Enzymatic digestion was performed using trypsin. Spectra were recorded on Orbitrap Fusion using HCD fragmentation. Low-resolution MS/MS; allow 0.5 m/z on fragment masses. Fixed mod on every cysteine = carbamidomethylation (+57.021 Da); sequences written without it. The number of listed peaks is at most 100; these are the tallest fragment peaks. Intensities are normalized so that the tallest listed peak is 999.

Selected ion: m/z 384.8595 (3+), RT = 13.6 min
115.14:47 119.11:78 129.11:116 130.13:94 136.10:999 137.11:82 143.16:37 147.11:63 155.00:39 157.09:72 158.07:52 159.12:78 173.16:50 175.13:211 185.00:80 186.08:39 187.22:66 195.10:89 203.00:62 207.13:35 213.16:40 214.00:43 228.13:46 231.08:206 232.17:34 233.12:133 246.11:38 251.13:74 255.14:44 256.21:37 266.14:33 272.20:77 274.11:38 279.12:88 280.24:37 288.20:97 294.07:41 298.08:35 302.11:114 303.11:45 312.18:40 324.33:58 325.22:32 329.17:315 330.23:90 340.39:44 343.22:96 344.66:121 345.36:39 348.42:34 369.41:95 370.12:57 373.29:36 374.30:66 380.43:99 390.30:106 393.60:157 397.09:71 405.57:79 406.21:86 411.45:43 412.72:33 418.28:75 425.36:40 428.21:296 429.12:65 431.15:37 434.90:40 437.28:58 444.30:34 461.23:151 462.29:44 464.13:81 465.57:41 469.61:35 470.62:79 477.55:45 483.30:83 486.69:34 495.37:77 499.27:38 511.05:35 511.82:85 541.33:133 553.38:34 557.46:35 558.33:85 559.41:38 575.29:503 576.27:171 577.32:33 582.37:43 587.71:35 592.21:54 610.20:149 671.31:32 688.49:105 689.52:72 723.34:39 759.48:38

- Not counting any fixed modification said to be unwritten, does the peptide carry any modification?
  Negative.

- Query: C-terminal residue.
  Arginine [R].

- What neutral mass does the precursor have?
  The m/z less the proton mass (1.00728), all multiplied by 3, is 1151.557 Da.

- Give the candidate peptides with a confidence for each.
  1) YDDAINASKR (confidence 0.99)

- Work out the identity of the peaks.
  - Imm-Y, 136.10
- y1, 175.13
- a2, 251.13
- b2, 279.12
- y5++, 288.20
- y6++, 344.66
- y7++, 380.43
- y3, 390.30
- y4, 461.23
- y4 isotope, 462.29
- y5-NH3, 558.33
- y5-NH3 isotope, 559.41
- y5, 575.29
- y5 isotope, 576.27
- y6, 688.49
- y7, 759.48

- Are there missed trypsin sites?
  Cleavage did not occur after K9; the total is 1.